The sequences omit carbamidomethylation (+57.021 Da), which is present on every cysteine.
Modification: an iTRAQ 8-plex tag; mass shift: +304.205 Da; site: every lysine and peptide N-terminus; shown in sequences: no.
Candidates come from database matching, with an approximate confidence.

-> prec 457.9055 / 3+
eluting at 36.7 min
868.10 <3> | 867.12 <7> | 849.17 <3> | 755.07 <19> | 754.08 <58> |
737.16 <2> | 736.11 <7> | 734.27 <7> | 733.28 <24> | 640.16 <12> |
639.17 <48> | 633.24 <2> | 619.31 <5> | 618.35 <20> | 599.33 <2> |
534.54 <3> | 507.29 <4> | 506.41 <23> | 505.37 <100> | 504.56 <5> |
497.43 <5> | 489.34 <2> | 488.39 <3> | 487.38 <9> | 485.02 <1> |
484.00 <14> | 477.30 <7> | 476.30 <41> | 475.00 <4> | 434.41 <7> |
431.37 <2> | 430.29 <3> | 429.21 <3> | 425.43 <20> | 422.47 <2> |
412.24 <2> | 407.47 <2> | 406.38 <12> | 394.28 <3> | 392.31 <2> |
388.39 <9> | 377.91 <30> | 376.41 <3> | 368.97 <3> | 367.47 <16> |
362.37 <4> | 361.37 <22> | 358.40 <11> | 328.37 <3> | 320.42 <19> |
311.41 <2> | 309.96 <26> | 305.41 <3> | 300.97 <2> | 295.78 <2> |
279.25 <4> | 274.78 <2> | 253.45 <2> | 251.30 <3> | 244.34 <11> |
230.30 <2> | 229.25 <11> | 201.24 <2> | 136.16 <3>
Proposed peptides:
1) TVIDYN[+0.9840]GER 0.98
Mods: deamidation on N6 | Molecular formula: C52[13C]7H94N15[15N]O21 | Calculated mass: 1370.6985 Da | Precursor mass error: -2.8 ppm | Matched intensity: 77% | Backbone bonds with an ion: 7 of 8 | Protein: Protein disulfide-isomerase (P4hb, P04785) | Measured neutral mass: 1370.695 Da | Order not shown by the fragments: G7-E8
Assignments:
505.37: b2
754.08: y6
639.17: y5
476.30: y4
377.91: y6^2
309.96: b3^2
733.28: b4
361.37: y3
618.35: b3
425.43: y7-H2O^2
755.07: y6 M+1
320.42: y5^2
367.47: b4^2
484.00: y8^2
640.16: y5 M+1
406.38: b1
358.40: b4-H2O^2
487.38: b2-H2O
434.41: y7^2
734.27: b4 M+1
619.31: b3 M+1
362.37: y3 M+1
136.16: imm. Y
488.39: b2-H2O M+1
599.33: b8^2
407.47: b1 M+1

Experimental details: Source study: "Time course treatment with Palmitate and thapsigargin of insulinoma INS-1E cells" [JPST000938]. Source species: Rattus rattus. Experimental condition: material: INS-1E insulinoma cells; strain: INS-1E. Proteins were subjected to digestion with trypsin. Instrument: LTQ Orbitrap Velos (fragmentation by CID). Fragment tolerance: 0.5 m/z.